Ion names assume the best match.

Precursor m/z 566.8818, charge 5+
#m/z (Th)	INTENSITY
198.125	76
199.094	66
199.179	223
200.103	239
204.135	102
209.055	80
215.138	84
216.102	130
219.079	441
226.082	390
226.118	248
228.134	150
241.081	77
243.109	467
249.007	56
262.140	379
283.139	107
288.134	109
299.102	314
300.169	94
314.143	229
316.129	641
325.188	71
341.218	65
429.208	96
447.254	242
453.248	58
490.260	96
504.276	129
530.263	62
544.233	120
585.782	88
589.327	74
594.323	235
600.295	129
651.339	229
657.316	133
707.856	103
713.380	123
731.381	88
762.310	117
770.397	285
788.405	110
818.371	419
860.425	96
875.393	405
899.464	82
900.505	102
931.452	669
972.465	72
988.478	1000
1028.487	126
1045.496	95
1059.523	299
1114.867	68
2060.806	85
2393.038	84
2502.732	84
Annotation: y2 (262.140), y4 (447.254), y5 (594.323), y6 (731.381), y7 (860.425), y8 (988.478), y9 (1059.523), y9++ (530.263), y12++ (707.856), b2 (219.079), b8 (818.371), b9 (931.452), y10-NH3++ (585.782), internal-NQA (314.143), internal-LLN (341.218)
Call: SMGGKEDLIWE(cam)LLNQAQEHFGKDK (long shot); or SMGGK(cam)EDLIWELLNQAQEHFGKDK (long shot)
Localization is not certain.

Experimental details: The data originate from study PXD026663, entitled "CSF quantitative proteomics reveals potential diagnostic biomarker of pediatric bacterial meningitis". Species of origin: Homo sapiens. Sample details: material: cerebrospinal fluid. The digestion used trypsin. Spectra were acquired on Q Exactive. Fragment m/z values are singly charged equivalents where a charge could be assigned, and as recorded otherwise.